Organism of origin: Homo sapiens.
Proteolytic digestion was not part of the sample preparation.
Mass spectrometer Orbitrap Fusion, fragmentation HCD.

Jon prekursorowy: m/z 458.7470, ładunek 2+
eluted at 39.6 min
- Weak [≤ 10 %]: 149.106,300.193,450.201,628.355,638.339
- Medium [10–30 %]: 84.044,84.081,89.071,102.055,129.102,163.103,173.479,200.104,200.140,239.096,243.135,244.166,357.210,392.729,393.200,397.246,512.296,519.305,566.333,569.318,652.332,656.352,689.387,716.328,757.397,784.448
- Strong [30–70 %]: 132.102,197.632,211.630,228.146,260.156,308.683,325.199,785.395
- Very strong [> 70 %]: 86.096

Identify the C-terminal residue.
Leucine or isoleucine (L/I)

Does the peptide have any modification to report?
Nope.

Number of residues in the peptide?
Residue count: 9.

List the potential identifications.
NARGLGSEL [very strong, 99%]

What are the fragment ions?
immonium E-H2O 84.04, immonium L/I 86.10, immonium E 102.06, y1 132.10, y2-H2O 243.14, b8++ 393.20, b5 512.30, b6 569.32, a7 628.36, b7-H2O 638.34, b7 656.35, a8 757.40, b8 785.40

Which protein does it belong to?
Proteasome maturation protein (POMP, Q9Y244), residues 2 to 10.

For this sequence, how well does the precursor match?
The calculated m/z comes out at 458.7460, for an error of +2.2 ppm.